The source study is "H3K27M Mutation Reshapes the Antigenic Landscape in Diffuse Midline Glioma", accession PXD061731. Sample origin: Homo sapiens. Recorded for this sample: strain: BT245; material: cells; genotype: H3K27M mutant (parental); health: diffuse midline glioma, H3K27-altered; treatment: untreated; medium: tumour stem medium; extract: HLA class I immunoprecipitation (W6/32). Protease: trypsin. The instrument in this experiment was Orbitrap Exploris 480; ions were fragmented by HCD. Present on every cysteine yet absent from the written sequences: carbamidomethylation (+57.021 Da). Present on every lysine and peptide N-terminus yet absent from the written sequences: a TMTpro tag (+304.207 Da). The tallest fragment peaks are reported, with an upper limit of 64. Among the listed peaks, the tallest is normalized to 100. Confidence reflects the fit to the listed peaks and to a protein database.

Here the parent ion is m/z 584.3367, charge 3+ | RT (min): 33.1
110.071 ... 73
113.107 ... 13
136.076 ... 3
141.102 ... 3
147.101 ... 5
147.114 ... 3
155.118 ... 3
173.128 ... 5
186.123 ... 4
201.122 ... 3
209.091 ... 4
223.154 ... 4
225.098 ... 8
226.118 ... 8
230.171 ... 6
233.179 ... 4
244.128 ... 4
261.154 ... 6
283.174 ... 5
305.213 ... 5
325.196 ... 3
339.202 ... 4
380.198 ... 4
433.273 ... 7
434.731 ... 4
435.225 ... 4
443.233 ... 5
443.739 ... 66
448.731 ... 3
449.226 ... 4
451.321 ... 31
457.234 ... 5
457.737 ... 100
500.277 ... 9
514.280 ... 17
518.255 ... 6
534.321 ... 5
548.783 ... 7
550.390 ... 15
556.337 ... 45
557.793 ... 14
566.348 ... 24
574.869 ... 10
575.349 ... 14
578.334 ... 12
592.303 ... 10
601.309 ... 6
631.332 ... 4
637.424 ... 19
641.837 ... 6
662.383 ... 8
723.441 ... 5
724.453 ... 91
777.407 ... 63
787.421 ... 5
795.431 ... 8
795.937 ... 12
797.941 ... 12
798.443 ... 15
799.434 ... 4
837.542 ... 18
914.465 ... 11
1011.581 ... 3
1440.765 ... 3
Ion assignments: 451.321 -> y1+, 550.390 -> y2+, 637.424 -> y3+, 724.453 -> y4+, 837.542 -> y5+, 433.273 -> b1+, 534.321 -> b2+, 662.383 -> b3+, 777.407 -> b4+, 914.465 -> b5+, 457.737 -> b5++, 514.280 -> b6++, 557.793 -> b7++, 601.309 -> b8++, 448.731 -> b5-H2O++, 449.226 -> b5-NH3++, 548.783 -> b7-H2O++, 592.303 -> b8-H2O++, 641.837 -> b9-H2O++, 578.334 -> p-H2O+++, 173.128 -> int. IS-CO, 201.122 -> int. IS, 110.071 -> imm(H), 305.213 -> cleaved tag
Top hit: QTQDHISSVK
Chance of being right: 0.99
Modifications: only the fixed ones
Elemental formula: C63[13C]14H129N17[15N]4O24
Cleavages seen: 9 of 9
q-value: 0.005
From protein: Nebulin (NEB, P20929)
Protein positions: 7876-7885
Observed mass: 1749.988 Da